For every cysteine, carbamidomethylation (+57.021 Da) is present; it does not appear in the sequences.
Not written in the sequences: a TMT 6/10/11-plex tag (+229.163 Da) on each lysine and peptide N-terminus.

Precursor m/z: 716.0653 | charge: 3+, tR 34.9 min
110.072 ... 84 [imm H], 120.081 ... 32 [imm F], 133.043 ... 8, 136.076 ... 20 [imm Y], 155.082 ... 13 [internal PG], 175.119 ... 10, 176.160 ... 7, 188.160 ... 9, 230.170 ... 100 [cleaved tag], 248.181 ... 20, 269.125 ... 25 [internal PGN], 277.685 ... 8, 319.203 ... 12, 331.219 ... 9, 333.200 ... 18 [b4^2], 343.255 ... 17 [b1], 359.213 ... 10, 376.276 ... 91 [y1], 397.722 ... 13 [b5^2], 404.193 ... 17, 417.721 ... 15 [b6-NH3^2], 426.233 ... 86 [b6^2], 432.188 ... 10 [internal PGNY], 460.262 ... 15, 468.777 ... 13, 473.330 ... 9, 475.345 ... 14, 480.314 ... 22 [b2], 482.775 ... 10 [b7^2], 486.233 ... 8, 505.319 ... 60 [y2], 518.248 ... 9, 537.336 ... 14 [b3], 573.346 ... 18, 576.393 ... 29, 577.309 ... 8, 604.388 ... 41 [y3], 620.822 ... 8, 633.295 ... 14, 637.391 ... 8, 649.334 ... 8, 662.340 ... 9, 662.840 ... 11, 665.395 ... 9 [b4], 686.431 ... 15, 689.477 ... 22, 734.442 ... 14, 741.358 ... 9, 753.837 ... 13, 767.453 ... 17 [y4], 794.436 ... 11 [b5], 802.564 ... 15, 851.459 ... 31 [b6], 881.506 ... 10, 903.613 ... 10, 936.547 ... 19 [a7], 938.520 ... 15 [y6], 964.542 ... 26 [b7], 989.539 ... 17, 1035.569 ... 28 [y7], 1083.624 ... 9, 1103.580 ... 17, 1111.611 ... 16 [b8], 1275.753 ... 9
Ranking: {"LHGQEGLFPGNYVEK": "confident"}
Mods: only the fixed ones
Molecular formula: C93[13C]8H154N22[15N]2O27
Calculated monoisotopic mass: 2145.1624 Da
Precursor error: +5.4 ppm
Cleavages seen: 13 of 14
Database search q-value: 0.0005
Taxon: Homo sapiens
Order not shown by the fragments: G10-N11

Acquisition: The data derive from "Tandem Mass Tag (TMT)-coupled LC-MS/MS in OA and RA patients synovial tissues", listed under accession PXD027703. Taxon: Homo sapiens. Sample conditions: run type: fraction series; material: synovial tissue; mixed groups: rheumatoid arthritis pools and osteoarthritis pools; extract: high pH reversed-phase peptide fraction. Digestion enzyme: trypsin. Fragmentation by HCD; spectra measured on Q Exactive.